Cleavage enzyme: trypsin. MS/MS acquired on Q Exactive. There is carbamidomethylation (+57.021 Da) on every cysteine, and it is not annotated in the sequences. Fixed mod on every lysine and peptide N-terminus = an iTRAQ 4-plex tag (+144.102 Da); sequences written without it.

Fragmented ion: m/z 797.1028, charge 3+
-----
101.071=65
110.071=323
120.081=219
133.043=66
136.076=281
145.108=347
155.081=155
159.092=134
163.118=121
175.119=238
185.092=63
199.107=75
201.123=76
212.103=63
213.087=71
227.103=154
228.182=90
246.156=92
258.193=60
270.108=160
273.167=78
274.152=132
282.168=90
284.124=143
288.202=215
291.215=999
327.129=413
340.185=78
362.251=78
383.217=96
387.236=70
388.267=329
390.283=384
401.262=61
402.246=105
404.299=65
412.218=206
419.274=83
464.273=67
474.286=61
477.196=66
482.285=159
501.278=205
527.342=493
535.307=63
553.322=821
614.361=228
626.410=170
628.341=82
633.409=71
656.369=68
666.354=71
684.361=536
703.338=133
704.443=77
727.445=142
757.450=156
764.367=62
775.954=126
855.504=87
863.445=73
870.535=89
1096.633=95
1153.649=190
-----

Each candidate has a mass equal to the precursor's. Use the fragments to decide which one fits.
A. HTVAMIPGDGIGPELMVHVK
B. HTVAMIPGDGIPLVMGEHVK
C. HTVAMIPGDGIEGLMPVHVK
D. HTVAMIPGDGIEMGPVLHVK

A. b and y ion matches: 13 for A, 9 for B, 10 for C and 9 for D.

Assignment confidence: high, 99%
Assigned peaks:
110.071  Imm-H
145.108  cleaved tag
155.081  internal PG
199.107  internal PE-CO
201.123  internal TV
227.103  internal PE
270.108  internal PGD
282.168  b1
284.124  internal GPE
291.215  y1
327.129  internal PGDG
340.185  internal PEL
383.217  b2
390.283  y2
464.273  b3-H2O
482.285  b3
527.342  y3
535.307  b4-H2O
553.322  b4
626.410  y4
656.369  a5
666.354  b5-H2O
684.361  b5
757.450  y5
870.535  y6
1096.633  y8
1153.649  y9